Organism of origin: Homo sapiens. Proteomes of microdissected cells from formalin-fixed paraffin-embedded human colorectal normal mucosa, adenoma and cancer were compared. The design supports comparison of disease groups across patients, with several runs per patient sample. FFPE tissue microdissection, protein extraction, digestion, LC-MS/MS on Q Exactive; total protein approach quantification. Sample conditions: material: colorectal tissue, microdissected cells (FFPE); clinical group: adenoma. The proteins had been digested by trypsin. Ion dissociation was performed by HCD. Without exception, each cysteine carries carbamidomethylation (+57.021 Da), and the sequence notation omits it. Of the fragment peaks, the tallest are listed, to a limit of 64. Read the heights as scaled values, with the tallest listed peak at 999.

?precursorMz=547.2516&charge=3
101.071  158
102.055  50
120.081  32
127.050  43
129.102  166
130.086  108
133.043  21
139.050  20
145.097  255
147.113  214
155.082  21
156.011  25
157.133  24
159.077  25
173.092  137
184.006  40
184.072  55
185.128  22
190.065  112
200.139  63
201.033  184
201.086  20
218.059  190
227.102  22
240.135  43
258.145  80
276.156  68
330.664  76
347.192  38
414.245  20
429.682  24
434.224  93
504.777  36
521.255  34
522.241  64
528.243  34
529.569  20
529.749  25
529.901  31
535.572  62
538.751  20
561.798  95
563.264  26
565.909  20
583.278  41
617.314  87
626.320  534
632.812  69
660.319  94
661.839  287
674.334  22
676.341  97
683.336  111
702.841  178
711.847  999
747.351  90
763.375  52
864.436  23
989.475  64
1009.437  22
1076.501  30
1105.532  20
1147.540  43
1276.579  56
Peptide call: GCGTVRFDSPESAEK
Estimated probability: 0.99
Also possible: none found
Monoisotopic mass: 1638.7308 Da; Mass error: +1.3 ppm; Intensity explained: 55%; Source protein: Myelin expression factor 2 (MYEF2, Q9P2K5); Residues: 563-577; Taxon: Homo sapiens; Measured neutral mass: 1638.733 Da
Ion assignments: 102.055 is immonium E, 120.081 is immonium F, 129.102 is y1-H2O, 130.086 is y1-NH3, 133.043 is immonium C(cam), 147.113 is y1, 159.077 is internal-GT, 173.092 is internal-AE-CO, 190.065 is a2, 201.086 is internal-AE, 218.059 is b2, 227.102 is internal-PE, 258.145 is y2-H2O, 276.156 is y2, 330.664 is y6^2, 347.192 is y3, 414.245 is internal-GTVR, 434.224 is y4, 528.243 is y14^3, 563.264 is y5, 583.278 is y10^2, 632.812 is y11^2, 660.319 is y6, 674.334 is y12-H2O^2, 683.336 is y12^2, 702.841 is y13-H2O^2, 711.847 is y13^2, 747.351 is y7, 1147.540 is y10-H2O